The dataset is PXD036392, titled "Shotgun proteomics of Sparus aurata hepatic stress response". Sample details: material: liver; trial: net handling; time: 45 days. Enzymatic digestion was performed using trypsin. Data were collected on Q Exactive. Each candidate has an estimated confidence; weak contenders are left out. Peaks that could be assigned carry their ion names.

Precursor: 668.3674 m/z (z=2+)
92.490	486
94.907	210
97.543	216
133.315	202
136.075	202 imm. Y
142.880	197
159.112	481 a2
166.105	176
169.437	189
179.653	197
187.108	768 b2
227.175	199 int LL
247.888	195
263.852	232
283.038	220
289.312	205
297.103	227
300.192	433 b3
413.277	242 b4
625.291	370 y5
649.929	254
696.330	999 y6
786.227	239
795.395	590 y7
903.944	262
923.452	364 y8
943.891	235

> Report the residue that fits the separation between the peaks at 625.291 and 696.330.
Gap 71.039: alanine (A), residue mass 71.037.

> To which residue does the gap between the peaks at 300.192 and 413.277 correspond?
The gap is 113.085, which matches leucine or isoleucine (L/I), residue mass 113.084.

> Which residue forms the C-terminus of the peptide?
Arginine, i.e. R.

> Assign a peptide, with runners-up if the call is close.
SVLLQVAESAYR [almost certain, 99%]

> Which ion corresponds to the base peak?
The peak at m/z 696.330 is assigned to y6, which represents the last 6 residues (AESAYR), charge 1+.

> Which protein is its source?
Solute carrier family 25 member 12 (SLC25A12, A0A671Z375), residues 333 to 344.